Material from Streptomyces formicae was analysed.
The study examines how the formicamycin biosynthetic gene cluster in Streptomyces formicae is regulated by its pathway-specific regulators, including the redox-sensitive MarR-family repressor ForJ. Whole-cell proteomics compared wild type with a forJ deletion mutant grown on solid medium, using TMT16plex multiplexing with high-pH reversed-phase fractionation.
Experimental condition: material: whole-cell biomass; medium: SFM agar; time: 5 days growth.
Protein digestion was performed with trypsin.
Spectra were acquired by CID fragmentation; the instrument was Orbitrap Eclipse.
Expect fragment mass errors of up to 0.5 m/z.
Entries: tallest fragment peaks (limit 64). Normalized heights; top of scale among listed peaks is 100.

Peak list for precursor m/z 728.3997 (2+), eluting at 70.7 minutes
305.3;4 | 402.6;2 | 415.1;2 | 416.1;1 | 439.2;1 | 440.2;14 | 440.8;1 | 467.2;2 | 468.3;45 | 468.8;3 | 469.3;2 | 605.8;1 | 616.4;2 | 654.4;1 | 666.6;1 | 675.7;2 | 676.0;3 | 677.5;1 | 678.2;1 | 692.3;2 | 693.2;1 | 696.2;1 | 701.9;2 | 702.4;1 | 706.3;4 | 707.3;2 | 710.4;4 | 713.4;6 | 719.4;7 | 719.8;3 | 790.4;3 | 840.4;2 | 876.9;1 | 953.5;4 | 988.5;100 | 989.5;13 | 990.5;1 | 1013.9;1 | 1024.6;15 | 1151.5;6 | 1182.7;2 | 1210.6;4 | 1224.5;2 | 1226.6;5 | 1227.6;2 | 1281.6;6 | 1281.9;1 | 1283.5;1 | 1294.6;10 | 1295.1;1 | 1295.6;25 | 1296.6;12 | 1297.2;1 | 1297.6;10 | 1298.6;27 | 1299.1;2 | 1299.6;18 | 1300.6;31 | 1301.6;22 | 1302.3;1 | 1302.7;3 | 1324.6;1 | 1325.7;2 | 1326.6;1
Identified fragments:
415.1 y3-NH3
440.2 a1
468.3 b1
719.4 precursor-H2O²⁺
790.4 y7
840.4 b5
953.5 b6
988.5 y9
989.5 y9+i
1024.6 b7
1210.6 b8
1281.6 b9
Proposed peptides:
* [TMTpro]-YPTSSLAWAR [99%]
Modified residues: a TMTpro tag on the N-terminus | Error: +0.4 ppm | Intensity explained: 47% | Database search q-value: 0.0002 | Precursor neutral mass: 1454.785 Da